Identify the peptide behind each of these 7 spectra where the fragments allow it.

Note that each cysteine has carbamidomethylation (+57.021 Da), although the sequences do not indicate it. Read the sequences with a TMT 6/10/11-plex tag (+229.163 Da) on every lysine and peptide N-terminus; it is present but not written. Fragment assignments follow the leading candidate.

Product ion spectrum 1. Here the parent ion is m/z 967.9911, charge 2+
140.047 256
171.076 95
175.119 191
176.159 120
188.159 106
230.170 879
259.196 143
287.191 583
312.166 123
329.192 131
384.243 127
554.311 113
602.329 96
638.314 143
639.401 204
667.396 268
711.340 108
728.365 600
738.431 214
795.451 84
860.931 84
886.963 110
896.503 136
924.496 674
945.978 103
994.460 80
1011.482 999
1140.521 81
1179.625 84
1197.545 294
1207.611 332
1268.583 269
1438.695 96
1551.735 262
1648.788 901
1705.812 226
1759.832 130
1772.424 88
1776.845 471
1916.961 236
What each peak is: nothing assigned
ID: no peptide assigned

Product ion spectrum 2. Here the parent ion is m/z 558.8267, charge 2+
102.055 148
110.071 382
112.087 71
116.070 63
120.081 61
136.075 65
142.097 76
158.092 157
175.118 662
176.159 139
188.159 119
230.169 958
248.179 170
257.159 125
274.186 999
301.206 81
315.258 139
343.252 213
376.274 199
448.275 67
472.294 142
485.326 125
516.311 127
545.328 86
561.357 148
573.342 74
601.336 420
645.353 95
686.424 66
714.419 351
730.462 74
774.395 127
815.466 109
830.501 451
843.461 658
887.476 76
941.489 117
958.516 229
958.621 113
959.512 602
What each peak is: {"175.118": "y1", "274.186": "y2", "516.311": "y4", "645.353": "y5", "774.395": "y6", "343.252": "b1", "472.294": "b2", "601.336": "b3", "714.419": "b4", "843.461": "b5", "158.092": "y1-NH3", "257.159": "y2-NH3", "315.258": "a1", "573.342": "a3", "686.424": "a4", "815.466": "a5", "102.055": "imm E", "112.087": "imm R-NH3", "230.169": "intact tag"}
ID: IEELEVR (confidence 95%)
PTMs: only the fixed ones
Theoretical neutral mass: 1115.6389 Da
Cleavages seen: 6 of 6
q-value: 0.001
From protein: Uncharacterized protein (NEMVEDRAFT_v1g242477, A7S2Y5)

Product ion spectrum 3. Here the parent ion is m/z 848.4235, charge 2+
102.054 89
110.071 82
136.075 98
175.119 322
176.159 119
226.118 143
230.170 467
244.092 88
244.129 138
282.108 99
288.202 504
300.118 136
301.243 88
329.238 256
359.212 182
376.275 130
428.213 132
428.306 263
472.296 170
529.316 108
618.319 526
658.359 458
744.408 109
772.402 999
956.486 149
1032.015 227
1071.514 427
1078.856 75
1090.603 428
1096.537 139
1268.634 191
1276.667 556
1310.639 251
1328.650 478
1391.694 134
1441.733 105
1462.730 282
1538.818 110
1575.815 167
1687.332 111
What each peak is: nothing assigned
ID: unassigned

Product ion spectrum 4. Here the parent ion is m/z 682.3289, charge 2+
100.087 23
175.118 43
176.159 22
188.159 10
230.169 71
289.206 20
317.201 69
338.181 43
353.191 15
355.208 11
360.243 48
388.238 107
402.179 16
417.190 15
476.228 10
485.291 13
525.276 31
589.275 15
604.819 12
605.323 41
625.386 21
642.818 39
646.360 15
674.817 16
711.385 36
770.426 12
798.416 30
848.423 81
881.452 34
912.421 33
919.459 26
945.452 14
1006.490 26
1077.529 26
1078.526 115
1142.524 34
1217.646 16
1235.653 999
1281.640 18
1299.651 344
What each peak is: nothing assigned
ID: not identified

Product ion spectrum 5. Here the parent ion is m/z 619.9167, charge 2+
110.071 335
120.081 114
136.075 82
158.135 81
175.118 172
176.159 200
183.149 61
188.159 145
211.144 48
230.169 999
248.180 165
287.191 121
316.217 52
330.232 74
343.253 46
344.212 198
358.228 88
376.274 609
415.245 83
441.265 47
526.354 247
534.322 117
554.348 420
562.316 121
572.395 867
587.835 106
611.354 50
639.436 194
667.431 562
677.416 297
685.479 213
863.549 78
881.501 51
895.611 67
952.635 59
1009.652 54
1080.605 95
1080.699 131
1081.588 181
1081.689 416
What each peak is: {"376.274": "y1", "572.395": "y3", "685.479": "y4", "895.611": "y6", "952.635": "y7", "287.191": "b1", "344.212": "b2", "441.265": "b3", "554.348": "b4", "667.431": "b5", "863.549": "b7", "316.217": "a2", "526.354": "a4", "639.436": "a5", "183.149": "int(PI-CO)", "211.144": "int(PI)", "230.169": "intact tag"}
ID: GGPILPVK (confidence 90%)
PTMs: only the fixed ones
Theoretical neutral mass: 1237.8164 Da
Cleavages seen: 6 of 7
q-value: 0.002
From protein: ATP-binding cassette, sub-family C (CFTR/MRP), member 5 (NEMVEDRAFT_v1g136552, A7SXB5)

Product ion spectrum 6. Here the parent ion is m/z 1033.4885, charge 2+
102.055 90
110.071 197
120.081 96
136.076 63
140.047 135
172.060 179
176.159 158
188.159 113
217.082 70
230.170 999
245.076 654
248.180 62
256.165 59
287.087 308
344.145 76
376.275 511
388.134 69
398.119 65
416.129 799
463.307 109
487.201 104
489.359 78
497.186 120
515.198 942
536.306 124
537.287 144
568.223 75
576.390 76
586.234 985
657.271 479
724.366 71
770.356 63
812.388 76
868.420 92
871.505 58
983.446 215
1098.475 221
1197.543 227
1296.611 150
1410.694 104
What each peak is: nothing assigned
ID: none found

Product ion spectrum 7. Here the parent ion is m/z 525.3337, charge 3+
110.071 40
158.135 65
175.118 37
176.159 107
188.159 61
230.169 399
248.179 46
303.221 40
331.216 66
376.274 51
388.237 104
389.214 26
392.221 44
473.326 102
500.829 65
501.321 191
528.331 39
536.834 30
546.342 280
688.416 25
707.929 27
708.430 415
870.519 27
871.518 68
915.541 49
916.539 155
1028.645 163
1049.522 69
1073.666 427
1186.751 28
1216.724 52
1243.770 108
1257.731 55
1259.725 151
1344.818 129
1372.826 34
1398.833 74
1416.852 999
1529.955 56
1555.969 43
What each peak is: nothing assigned
ID: not identified

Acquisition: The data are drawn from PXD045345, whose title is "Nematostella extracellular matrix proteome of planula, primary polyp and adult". Material from Nematostella vectensis was analysed. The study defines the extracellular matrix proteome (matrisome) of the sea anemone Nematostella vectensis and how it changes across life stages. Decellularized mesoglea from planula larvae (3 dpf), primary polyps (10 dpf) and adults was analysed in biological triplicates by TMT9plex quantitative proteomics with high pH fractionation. The digest was prepared with trypsin. What were the spectra measured on? Q Exactive.